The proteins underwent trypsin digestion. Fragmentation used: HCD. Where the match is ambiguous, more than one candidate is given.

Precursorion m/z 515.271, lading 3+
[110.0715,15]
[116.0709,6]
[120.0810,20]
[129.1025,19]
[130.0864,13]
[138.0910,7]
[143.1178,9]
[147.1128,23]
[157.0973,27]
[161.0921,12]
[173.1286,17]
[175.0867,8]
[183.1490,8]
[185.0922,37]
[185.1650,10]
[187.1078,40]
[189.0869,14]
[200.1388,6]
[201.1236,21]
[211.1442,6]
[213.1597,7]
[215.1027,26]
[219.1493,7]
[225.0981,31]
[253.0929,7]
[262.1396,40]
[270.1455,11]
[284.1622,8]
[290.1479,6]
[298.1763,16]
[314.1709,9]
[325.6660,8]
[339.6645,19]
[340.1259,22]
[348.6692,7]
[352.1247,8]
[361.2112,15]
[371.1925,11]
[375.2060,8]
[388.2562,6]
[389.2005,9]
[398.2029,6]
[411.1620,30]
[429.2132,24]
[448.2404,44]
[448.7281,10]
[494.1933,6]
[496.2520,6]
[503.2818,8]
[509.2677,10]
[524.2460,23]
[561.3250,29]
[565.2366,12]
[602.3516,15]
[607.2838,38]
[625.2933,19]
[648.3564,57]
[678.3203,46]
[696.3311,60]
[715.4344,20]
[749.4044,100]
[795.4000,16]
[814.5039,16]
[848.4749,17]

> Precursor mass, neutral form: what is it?
Neutral mass = 3 × (m/z − 1.00728) = 1542.791 Da.

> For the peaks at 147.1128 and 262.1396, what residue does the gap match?
Taking the difference yields 115.0268, in agreement with aspartate (D), residue mass 115.0269.

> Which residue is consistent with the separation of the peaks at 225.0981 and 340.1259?
The gap comes to 115.0278. The residue that fits is aspartate (D), residue mass 115.0269.

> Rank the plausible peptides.
SHDALTAVTSLSVDK
Confidence: confident, 99%

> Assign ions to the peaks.
H immonium at 110.07, y1-H2O at 129.10, y1-NH3 at 130.09, y1 at 147.11, int TS-CO at 161.09, int VT-CO at 173.13, int SV at 187.11, int TS at 189.09, int VT at 201.12, b2 at 225.10, int HD at 253.09, y2 at 262.14, b7-H2O++ at 339.66, b3 at 340.13, b7++ at 348.67, y3 at 361.21, y7++ at 375.21, b8-H2O++ at 389.20, b8++ at 398.20, b4 at 411.16, y4 at 448.24, b9++ at 448.73, a5 at 496.25, parent-H2O+++ at 509.27, b5 at 524.25, y5 at 561.33, b6-H2O at 607.28, b6 at 625.29, y6 at 648.36, b7-H2O at 678.32, b7 at 696.33, y7 at 749.40, b8 at 795.40, y8 at 848.47
Looks chimeric with: DVVLVDAGLK, charge 2, m/z 514.80; its peaks: b2 at 215.10, b3 at 314.17, y4 at 388.26, y5 at 503.28, y6 at 602.35, y7 at 715.43, y8 at 814.50